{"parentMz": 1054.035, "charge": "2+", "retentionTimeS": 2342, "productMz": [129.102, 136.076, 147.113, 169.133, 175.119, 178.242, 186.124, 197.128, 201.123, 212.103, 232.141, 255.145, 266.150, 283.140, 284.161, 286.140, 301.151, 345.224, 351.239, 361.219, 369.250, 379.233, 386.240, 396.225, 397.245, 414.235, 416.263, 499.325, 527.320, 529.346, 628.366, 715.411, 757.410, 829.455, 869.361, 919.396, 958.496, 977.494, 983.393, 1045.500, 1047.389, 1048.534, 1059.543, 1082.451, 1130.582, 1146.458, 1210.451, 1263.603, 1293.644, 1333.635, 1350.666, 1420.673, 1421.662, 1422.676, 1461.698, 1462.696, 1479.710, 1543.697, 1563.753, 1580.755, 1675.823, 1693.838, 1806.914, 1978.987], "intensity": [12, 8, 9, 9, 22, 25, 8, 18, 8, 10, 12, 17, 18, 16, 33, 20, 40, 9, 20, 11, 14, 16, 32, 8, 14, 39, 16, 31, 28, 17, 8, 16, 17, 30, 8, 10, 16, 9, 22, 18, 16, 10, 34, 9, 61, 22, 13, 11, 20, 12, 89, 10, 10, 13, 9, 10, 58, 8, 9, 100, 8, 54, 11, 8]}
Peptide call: KGDILTEGYATENGELALGR
Confidence: high
PTMs: none | Formula: C90H147N25O33 | Theoretical neutral mass: 2106.0593 Da | Matched intensity: 68% | Bonds covered: 18 of 19 | Source protein: DNA-directed RNA polymerase subunit beta (rpoB, A0A2D3LHQ5) | Protein's organism: Prevotella intermedia
Ions assigned:
- y1, 175.12
- y2, 232.14
- y3, 345.22
- y4, 416.26
- y5, 529.35
- y7, 715.41
- y8, 829.46
- y9, 958.50
- y10, 1059.54
- y11, 1130.58
- y12, 1293.64
- y13, 1350.67
- y14, 1479.71
- y15, 1580.76
- y16, 1693.84
- y17, 1806.91
- y19, 1978.99
- b2, 186.12
- b3, 301.15
- b4, 414.24
- b5, 527.32
- b6, 628.37
- b7, 757.41
- b9, 977.49
- b10, 1048.53
- y13-NH3, 1333.64
- y14-H2O, 1461.70
- y16-H2O, 1675.82
- b3-H2O, 283.14
- b4-H2O, 396.23
- a4, 386.24
- a5, 499.33
- internal GDI, 286.14
- Imm-Y, 136.08
- y14-H2O isotope, 1462.70

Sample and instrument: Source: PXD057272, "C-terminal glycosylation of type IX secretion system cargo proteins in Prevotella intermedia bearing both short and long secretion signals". The analysed material came from Prevotella intermedia ATCC 25611 = DSM 20706. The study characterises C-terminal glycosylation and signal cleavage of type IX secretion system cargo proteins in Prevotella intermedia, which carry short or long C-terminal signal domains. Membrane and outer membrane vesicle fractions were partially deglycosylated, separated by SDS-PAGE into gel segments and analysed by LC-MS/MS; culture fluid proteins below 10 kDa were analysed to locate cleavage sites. Sample conditions: strain: ATCC 25611; medium: brain-heart infusion and tryptic soy broth with hemin, vitamin K and cysteine; time: 24 h growth. The digest was prepared with trypsin. Mass spectrometer: Orbitrap Fusion Lumos.